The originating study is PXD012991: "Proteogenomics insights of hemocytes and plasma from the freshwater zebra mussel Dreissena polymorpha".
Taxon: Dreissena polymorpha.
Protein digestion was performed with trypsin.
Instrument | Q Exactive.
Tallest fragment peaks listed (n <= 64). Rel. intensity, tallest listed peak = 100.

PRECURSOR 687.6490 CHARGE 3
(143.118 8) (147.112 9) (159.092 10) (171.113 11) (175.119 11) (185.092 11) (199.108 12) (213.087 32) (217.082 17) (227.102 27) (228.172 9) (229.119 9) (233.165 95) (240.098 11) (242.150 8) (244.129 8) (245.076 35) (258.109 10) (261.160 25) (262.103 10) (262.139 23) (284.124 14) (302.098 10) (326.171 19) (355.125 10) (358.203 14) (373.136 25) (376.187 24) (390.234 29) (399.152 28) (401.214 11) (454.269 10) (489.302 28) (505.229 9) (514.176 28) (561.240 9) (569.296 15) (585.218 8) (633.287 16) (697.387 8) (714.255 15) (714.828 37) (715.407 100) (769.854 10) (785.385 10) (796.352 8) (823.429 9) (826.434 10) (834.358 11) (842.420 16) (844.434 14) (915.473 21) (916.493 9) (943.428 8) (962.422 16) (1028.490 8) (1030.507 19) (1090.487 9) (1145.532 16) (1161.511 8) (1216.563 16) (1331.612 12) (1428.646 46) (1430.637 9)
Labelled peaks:
| m/z | ion |
|---|---|
| 147.112 | y1 |
| 262.139 | y2 |
| 390.234 | y3 |
| 489.302 | y4 |
| 358.203 | y6++ |
| 844.434 | y7 |
| 915.473 | y8 |
| 1030.507 | y9 |
| 1145.532 | y10 |
| 1216.563 | y11 |
| 1428.646 | y13 |
| 714.828 | y13++ |
| 261.160 | b2 |
| 376.187 | b3 |
| 505.229 | b4 |
| 633.287 | b5 |
| 244.129 | y2-H2O |
| 697.387 | y6-H2O |
| 826.434 | y7-H2O |
| 769.854 | y14-H2O++ |
| 233.165 | a2 |
| 185.092 | internal-PD-CO |
| 199.108 | internal-EP-CO |
| 213.087 | internal-PD |
| 217.082 | internal-DE-CO |
| 227.102 | internal-EP |
| 228.172 | internal-VK |
| 229.119 | internal-LD |
| 240.098 | internal-EQ-H2O |
| 245.076 | internal-DE |
| 258.109 | internal-EQ |
| 284.124 | internal-PDA |
| 302.098 | internal-DAD |
| 326.171 | internal-PEV |
| 355.125 | internal-DEQ-H2O |
| 373.136 | internal-DEQ |
| 399.152 | internal-PDAD |
| 454.269 | internal-PEVK |
| 514.176 | internal-PDADD |
| 569.296 | internal-PEVKD |
| 585.218 | internal-PDADDA |
Proposed peptide: FLDEQPDADDAEPEVKDK
Confidence in the match: 0.99
Could also be: -
Molecular formula: C88H133N21O36
Calculated mass: 2059.9222 Da
Precursor error: +1.4 ppm
Measured neutral mass: 2059.925 Da
Order not fixed by the main ion series: F1-L2, P6-D7, P13-E14